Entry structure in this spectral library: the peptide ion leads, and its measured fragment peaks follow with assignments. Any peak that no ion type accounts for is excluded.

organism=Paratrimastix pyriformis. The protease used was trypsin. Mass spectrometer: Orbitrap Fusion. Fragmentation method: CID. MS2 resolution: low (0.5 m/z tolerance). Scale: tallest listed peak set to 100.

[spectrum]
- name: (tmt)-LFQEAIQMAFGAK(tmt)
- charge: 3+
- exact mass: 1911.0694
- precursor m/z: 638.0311
│ Ion m/z │ RA │ Annotation │
│ 705.32 │ 100 │ b10++ │
│ 504.32 │ 89 │ y3+ │
│ 376.35 │ 69 │ y1+ │
│ 530.71 │ 55 │ b7++ │
│ 505.24 │ 41 │ y3+ iso1 │
│ 651.42 │ 39 │ y4+ │
│ 466.51 │ 30 │ b6++ │
│ 447.34 │ 27 │ y2+ │
│ 377.28 │ 22 │ y1+ iso1 │
│ 722.35 │ 12 │ y5+ │
│ 931.61 │ 9 │ b6+ │
│ 818.46 │ 9 │ b5+ │
│ 932.50 │ 7 │ b6+ iso1 │
Posterior probability: 99%

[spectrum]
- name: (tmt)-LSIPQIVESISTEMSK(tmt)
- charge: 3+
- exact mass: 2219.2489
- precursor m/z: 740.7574
│ Ion m/z │ RA │ Annotation │
│ 646.65 │ 100 │ b10-H2O++ │
│ 923.16 │ 85 │ b15++ │
│ 463.28 │ 65 │ y2+ │
│ 376.31 │ 64 │ y1+ │
│ 594.30 │ 63 │ y3+ │
│ 879.83 │ 52 │ b14++ │
│ 699.29 │ 50 │ b11++ │
│ 589.92 │ 29 │ b9-H2O++ │
│ 655.52 │ 28 │ b10++ │
│ 723.56 │ 28 │ y4+ │
│ 598.79 │ 23 │ b9++ │
│ 595.44 │ 23 │ y3+ iso1 │
│ 543.37 │ 22 │ b3+ │
│ 441.45 │ 20 │ b6++ │
│ 911.42 │ 18 │ y6+ │
│ 464.35 │ 15 │ y2+ iso1 │
│ 377.21 │ 12 │ y1+ iso1 │
│ 824.29 │ 11 │ y5+ │
│ 1179.74 │ 7 │ b9-NH3+ │
│ 1109.76 │ 6 │ b8+ │
Posterior probability: 99%

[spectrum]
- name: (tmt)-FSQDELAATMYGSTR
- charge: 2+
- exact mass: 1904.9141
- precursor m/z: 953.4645
│ Ion m/z │ RA │ Annotation │
│ 707.38 │ 100 │ b4+ │
│ 1199.81 │ 84 │ y11+ │
│ 944.49 │ 68 │ precursor-H2O++ │
│ 836.46 │ 49 │ b5+ │
│ 1529.80 │ 41 │ y14+ │
│ 1070.67 │ 41 │ y10+ │
│ 921.39 │ 25 │ a6+ │
│ 886.43 │ 22 │ y8+ │
│ 377.19 │ 20 │ b1+ │
│ 1020.50 │ 20 │ b7+ │
│ 1091.75 │ 19 │ b8+ │
│ 1192.74 │ 15 │ b9+ │
│ 931.38 │ 12 │ b6-H2O+ │
│ 1174.72 │ 12 │ b9-H2O+ │
│ 1314.84 │ 11 │ y12+ │
│ 815.45 │ 10 │ y7+ │
│ 1511.77 │ 9 │ y14-H2O+ │
│ 1543.98 │ 9 │ b12+ │
│ 1181.70 │ 9 │ y11-H2O+ │
│ 1486.90 │ 8 │ b11+ │
│ 464.35 │ 7 │ b2+ │
│ 1305.62 │ 7 │ b10-H2O+ │
│ 1530.96 │ 7 │ y14+ iso1 │
│ 349.41 │ 7 │ a1+ │
│ 592.28 │ 7 │ b3+ │
│ 679.53 │ 7 │ a4+ │
│ 1630.88 │ 6 │ b13+ │
│ 708.35 │ 6 │ b4+ iso1 │
│ 1071.49 │ 6 │ y10+ iso1 │
Posterior probability: 99%